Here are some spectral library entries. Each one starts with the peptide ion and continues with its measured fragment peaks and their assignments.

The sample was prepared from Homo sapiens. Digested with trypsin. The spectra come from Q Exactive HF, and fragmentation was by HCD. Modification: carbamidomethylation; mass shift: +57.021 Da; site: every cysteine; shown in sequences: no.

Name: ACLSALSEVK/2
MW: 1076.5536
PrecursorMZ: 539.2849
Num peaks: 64
101.072 26
102.056 40 E immonium
104.053 19
110.072 42
115.087 18
120.081 23
129.103 60 y1-H2O
130.087 18 y1-NH3
136.076 42
138.092 17
147.113 43 y1
157.134 25
166.087 18
169.098 41
175.120 38
183.113 16
185.129 15
186.123 21
187.145 32
197.092 16
197.129 19
201.125 18
204.080 30 a2
211.108 13
214.119 20
215.048 41
216.227 38
232.075 100 b2
240.098 17
240.134 20
245.076 15
246.129 17
246.181 24 y2
254.150 30
268.166 47
272.168 21
280.129 42
296.160 15
298.140 28
300.062 14
301.059 21
303.086 13
312.119 48
326.134 25
339.201 13
351.203 14
365.184 19
379.201 21
395.152 16
411.186 28
423.150 17
440.177 15
441.160 19
459.268 27
462.256 21 y4
494.227 24
575.338 13 y5
588.313 19
646.378 22 y6
717.354 17
733.411 98 y7
767.411 22
846.496 95 y8
852.425 15
Match confidence: 99%

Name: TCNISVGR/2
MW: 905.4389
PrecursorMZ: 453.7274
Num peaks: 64
101.071 10
102.055 6
119.082 55
120.081 8
129.103 4
133.043 6 C(cam) immonium
136.076 43
145.097 8
158.093 5 y1-NH3
173.129 3
175.119 27 y1
177.103 8
183.112 3
185.165 6
187.145 10
198.088 6
200.140 4 int(NI-CO)
205.098 4
210.021 3
215.114 5 y2-NH3
215.138 3
216.666 6
216.691 10
217.002 3
226.083 8
227.046 12
228.134 5 int(NI)
232.140 10 y2
234.091 13 a2
244.093 4
262.086 38 b2
275.081 7 int(CN)
293.114 4
297.156 3
303.087 4
331.210 12 y3
349.181 3
354.215 4
362.135 4
371.241 46
376.128 9 b3
394.690 4 y7-NH3++
401.217 3 y4-NH3
403.205 5 y7++
418.241 58 y4
444.714 26
482.275 6
500.283 11
503.259 3
518.192 4
531.326 33 y5
591.311 4
628.340 12 y6-NH3
630.285 5
645.368 100 y6
663.348 18
691.349 3
692.331 3
693.327 5
701.322 5
778.370 7
788.369 5 y7-NH3
805.400 11 y7
816.367 6
Match confidence: 99%

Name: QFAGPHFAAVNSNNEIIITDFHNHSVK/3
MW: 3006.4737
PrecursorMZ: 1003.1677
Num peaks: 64
111.441 41
111.496 25
126.056 30
127.039 13
129.102 13 y1-H2O
136.076 17
138.055 70
145.050 14
147.113 17 y1
163.060 16
168.066 31
175.119 17
186.076 18
204.087 74
217.223 20
244.093 14 int(NE)
303.092 17
333.214 14 y3
366.140 16
390.209 26
403.165 20
470.271 15 y4
542.760 13 y9++
559.215 17
584.316 21 y5
599.301 20 y10++
655.852 24 y11++
662.316 16 b13-H2O++
719.835 23 b14-NH3++
728.342 29 b14++
775.839 21
783.855 40 b15-H2O++
784.353 94 b15-NH3++
792.868 71 b15++
839.385 15 b8-NH3
840.391 20 b16-H2O++
840.907 21 b16-NH3++
849.417 22 b16++
868.439 42 y7
906.485 14
910.424 17 b9-NH3
927.451 17 b9
980.980 41
983.481 36 y8
991.822 14
993.995 18
997.492 46 parent-NH3+++
1009.483 34 b10-NH3
1026.518 35 b10
1067.495 15 y9-NH3
1084.520 84 y9
1123.537 19 b11-NH3
1143.540 17
1197.604 100 y10
1200.572 22
1293.667 15 y11-NH3
1310.688 100 y11
1324.620 14 b13-NH3
1391.723 15
1392.734 16
1423.768 35 y12
1492.677 14
1567.687 16 b15-NH3
1615.786 26
Match confidence: 99%

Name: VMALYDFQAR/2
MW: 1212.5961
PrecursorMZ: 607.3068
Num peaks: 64
101.072 5 Q immonium
104.053 31 M immonium
110.072 13
120.081 18 F immonium
129.103 24
130.087 5
136.076 51 Y immonium
143.118 5
147.113 9
155.118 38
157.134 11
159.092 5
172.116 21
173.130 6
175.119 25 y1
183.113 4
185.129 5
187.145 7
201.123 14
203.089 7
203.122 58 a2
215.139 8
216.217 5
217.137 91
225.098 5
229.118 8
231.117 41 b2
237.124 4
245.132 21
246.156 4 y2
249.160 8
302.154 27 b3
346.176 5
360.159 33
409.222 4
484.326 12
515.284 7
521.294 19
541.351 6
598.365 5
628.382 10
636.305 16 y5
637.264 7
646.327 8
655.390 27
690.336 9
691.339 13
742.422 58
749.334 6
750.348 5
799.375 48 y6
803.418 5
804.422 7
809.385 4
855.509 31
907.401 6
908.410 6
912.459 27 y7
952.525 4
956.501 5
970.532 100
983.496 64 y8
1083.615 6
1114.538 9 y9
Match confidence: 99%

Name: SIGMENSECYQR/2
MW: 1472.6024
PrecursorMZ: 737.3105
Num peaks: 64
102.056 49 E immonium
113.071 14
129.103 42
147.113 14
161.075 16
173.129 100 a2
175.119 20 y1
181.097 7
189.070 13
195.077 17
199.108 22
201.087 10
201.124 23 b2
209.092 9
213.087 23
216.866 12
216.893 10
227.103 39
231.098 29
240.134 9 b3-H2O
241.082 53
258.145 46 b3
259.093 39
298.140 12
303.177 9 y2
313.187 9
338.135 12
343.233 22
370.124 12
377.181 9
388.135 7
412.256 17
427.181 7
466.240 7 y3
556.225 10
574.969 21
575.303 17
607.629 20
607.965 22
608.295 11
626.271 21 y4
688.871 10
713.382 10
748.901 19
755.310 20 y5
762.378 8
797.895 19
810.520 8
813.438 13
813.928 8
837.458 8
842.348 30 y6
853.430 8
861.950 37
908.493 12
910.940 22
939.364 8 y7-NH3
956.388 43 y7
1007.563 7
1067.416 7 y8-H2O
1068.399 8 y8-NH3
1085.429 48 y8
1216.469 10 y9
1273.494 76 y10
Match confidence: 99%